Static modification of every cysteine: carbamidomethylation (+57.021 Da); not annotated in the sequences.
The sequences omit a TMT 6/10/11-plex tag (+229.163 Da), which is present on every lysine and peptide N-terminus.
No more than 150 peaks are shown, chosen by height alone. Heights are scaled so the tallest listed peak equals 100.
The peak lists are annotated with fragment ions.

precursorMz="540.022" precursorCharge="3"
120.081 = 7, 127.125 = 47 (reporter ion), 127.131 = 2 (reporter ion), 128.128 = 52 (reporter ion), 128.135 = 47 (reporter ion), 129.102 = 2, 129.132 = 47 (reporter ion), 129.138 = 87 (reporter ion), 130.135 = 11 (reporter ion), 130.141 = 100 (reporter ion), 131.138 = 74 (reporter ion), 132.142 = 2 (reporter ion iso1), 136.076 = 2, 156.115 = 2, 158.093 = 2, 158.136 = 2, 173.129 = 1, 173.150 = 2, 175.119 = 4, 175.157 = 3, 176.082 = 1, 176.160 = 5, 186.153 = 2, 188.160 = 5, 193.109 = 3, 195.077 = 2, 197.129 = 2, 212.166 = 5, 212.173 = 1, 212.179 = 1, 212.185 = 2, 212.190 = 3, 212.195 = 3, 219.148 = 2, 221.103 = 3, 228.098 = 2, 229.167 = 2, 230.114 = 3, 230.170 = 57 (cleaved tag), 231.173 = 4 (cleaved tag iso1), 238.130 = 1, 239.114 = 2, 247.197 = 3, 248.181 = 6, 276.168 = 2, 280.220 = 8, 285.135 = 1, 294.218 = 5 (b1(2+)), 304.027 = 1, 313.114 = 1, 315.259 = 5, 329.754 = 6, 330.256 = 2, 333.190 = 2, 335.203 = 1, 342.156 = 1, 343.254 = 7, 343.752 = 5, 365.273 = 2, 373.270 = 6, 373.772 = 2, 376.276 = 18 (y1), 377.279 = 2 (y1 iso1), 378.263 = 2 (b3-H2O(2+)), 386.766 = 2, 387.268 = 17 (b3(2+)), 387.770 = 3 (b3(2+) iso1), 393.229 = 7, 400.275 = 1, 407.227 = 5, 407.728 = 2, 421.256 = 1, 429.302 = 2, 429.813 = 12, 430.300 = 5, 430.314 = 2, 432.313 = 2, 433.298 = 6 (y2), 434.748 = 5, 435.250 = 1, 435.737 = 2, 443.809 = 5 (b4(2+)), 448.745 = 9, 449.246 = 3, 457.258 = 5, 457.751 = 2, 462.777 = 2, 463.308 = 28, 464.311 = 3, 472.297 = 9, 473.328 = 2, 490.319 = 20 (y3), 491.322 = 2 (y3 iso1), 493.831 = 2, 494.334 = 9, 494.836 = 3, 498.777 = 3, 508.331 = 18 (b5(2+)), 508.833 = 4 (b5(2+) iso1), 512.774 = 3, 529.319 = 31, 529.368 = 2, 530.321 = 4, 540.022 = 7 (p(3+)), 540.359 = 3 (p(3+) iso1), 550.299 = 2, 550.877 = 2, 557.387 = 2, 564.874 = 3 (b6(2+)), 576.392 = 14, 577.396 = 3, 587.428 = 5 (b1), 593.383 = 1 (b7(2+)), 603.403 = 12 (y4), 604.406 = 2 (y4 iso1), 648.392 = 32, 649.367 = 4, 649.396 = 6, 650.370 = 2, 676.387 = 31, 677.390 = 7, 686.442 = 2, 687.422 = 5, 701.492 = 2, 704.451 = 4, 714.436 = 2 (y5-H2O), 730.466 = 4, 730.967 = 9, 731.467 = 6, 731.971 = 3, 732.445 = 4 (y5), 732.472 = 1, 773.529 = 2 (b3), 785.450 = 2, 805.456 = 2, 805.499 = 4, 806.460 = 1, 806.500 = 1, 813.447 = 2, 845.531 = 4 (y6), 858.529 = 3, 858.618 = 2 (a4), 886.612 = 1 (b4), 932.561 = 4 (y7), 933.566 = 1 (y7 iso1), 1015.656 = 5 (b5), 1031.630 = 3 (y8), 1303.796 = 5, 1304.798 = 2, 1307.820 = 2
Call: KVSLELGGK - 99%
Molecular formula: C65[13C]12H135N14[15N]3O19 | Calculated monoisotopic mass: 1617.0434 Da | Explained intensity: 60% | Cleavages seen: 8 of 8 | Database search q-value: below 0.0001 | Precursor neutral mass: 1617.044 Da | Order not shown by the fragments: none
Likely also present: LEGFHTQISK (3+), giving y2 463.308, b2 472.297, b3 529.319, y3 576.392, b4 676.387, y4 704.451, y5 805.499, b5 813.447

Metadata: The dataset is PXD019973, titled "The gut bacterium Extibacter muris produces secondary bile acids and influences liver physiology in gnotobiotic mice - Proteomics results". Material from Mus musculus was analysed. Cleavage enzyme: trypsin. The instrument was Q Exactive HF.